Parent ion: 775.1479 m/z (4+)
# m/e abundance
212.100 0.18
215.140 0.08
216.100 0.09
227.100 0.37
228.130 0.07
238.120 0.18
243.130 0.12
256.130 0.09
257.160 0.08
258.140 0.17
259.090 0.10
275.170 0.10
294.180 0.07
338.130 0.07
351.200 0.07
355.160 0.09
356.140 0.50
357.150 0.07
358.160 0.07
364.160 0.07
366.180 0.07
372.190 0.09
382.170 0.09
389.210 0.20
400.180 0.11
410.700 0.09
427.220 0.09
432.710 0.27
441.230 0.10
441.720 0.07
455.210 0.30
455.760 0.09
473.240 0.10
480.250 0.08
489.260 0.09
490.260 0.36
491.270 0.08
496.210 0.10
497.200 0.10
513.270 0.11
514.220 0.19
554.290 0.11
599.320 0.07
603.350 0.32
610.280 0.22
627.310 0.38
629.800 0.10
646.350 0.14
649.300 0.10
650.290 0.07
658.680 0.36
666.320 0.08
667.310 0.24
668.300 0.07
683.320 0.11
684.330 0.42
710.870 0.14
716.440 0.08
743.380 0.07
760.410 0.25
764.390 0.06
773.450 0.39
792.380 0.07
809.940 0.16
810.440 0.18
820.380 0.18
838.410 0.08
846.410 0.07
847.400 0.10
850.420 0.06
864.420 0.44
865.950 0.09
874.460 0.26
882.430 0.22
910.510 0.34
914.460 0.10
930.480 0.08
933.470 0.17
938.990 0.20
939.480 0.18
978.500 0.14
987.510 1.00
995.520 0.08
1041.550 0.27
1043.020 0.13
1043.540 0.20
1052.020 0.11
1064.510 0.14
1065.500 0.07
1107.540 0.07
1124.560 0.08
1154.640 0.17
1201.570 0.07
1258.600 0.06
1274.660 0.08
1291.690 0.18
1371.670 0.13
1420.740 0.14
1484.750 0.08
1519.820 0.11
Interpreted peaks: b2 = 212.10 | int TL = 215.14 | int TN = 216.10 | int GPT-H2O = 238.12 | int GPT = 256.13 | y2-H2O = 257.16 | y2-NH3 = 258.14 | int EE = 259.09 | y2 = 275.17 | int EEV = 358.16 | int VEH = 366.18 | y3-NH3 = 372.19 | b4-H2O = 382.17 | y3 = 389.21 | b4 = 400.18 | int PEEV = 455.21 | y8 2+ = 455.76 | y4-NH3 = 473.24 | y4 = 490.26 | b5-H2O = 496.21 | b5-NH3 = 497.20 | int PSTNL = 513.27 | b5 = 514.22 | y5 = 603.35 | b6-NH3 = 610.28 | b6 = 627.31 | y11 2+ = 646.35 | y17 3+ = 658.68 | b7-H2O = 666.32 | b7-NH3 = 667.31 | int PEEVVE = 683.32 | b7 = 684.33 | y12 2+ = 710.87 | y6 = 716.44 | y13 2+ = 760.41 | y7 = 773.45 | y14 2+ = 809.94 | y14 2+ M+1 = 810.44 | b9-H2O = 864.42 | y15-NH3 2+ = 865.95 | y15 2+ = 874.46 | b9 = 882.43 | y8 = 910.51 | y16-NH3 2+ = 930.48 | y16 2+ = 938.99 | b10-NH3 = 978.50 | y17 2+ = 987.51 | b10 = 995.52 | y9 = 1041.55 | y18-H2O 2+ = 1043.02 | y18 2+ = 1052.02 | b11-NH3 = 1107.54 | b11 = 1124.56 | y10 = 1154.64 | y11-NH3 = 1274.66 | y11 = 1291.69 | y12 = 1420.74 | y13 = 1519.82
Candidate: NPSTNLGPTLEPEEVVEHLMHGILTNQK
P(correct): 98%
Next best: none
Modified residues: none
Precursor mass error: +2.4 ppm
Matched intensity: 69%
Cleavages seen: 23 of 27
From protein: Estradiol 17-beta-dehydrogenase 11 (Hsd17b11, Q6AYS8)
Position in protein: 228-255
Measured neutral mass: 3096.562 Da
Residues whose order the peaks leave open: N1-P2, S3-T4, P8-T9, Q27-K28

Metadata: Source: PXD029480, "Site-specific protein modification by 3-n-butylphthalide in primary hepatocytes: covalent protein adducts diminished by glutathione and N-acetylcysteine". In terms of species, the sample is from Rattus norvegicus. Protease for the digest: trypsin. Instrument = Q Exactive HF-X.